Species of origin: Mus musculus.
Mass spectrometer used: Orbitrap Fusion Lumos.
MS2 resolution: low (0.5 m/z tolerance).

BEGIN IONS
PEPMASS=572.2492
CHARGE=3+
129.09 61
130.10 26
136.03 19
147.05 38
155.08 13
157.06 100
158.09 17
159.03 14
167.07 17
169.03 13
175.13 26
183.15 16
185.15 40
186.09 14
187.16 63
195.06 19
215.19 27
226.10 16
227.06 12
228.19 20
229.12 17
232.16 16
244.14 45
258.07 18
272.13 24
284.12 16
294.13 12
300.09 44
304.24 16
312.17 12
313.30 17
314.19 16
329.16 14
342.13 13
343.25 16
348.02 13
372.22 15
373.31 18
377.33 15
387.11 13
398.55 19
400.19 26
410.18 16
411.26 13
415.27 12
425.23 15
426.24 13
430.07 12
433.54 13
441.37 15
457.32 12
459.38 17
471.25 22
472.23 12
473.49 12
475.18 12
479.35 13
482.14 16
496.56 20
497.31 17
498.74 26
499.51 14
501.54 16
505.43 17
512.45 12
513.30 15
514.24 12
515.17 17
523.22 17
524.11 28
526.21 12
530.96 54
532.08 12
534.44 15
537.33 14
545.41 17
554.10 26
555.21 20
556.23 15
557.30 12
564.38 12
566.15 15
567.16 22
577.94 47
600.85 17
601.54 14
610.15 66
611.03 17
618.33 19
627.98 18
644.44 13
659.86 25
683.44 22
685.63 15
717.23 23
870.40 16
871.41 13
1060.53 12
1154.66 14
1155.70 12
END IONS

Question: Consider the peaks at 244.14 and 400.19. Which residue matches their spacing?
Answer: Gap of 156.05 observed, consistent with residue mass 156.10 for arginine (R).

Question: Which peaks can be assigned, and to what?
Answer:
147.05,y1
244.14,y2
400.19,y3
471.25,y4
618.33,y5
185.15,b2
300.09,b3
129.09,y1-H2O
226.10,y2-H2O
530.96,y9-H3PO4++
167.07,b2-H2O
157.06,a2
272.13,a3

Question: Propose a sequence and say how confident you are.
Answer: ALDVSAS[Phospho]DEEM[Oxidation]ARPK - very high, 98%